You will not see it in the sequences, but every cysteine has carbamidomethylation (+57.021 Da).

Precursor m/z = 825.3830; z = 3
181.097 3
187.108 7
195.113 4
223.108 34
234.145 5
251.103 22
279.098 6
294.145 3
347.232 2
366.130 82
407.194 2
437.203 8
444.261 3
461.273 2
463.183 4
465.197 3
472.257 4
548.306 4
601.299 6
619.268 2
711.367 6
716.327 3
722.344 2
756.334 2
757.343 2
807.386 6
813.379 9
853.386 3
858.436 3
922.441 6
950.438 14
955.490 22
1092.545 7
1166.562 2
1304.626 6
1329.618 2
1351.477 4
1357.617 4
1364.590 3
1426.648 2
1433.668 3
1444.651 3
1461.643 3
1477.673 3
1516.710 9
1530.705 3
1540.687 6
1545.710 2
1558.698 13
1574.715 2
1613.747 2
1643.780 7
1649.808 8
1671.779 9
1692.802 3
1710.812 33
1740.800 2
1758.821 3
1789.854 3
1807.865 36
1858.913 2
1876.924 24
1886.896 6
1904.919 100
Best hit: unidentified
Precursor neutral mass: 2473.127 Da

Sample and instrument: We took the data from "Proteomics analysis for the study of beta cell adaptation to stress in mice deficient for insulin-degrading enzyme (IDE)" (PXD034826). Taxon: Mus musculus. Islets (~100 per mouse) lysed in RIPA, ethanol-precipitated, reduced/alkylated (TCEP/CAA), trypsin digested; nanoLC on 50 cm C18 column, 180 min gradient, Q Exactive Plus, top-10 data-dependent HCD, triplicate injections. Sample details: strain: NOD; material: pancreatic islets. Proteins were proteolysed with trypsin. Fragments with a clear isotope pattern were recalculated as singly charged ions.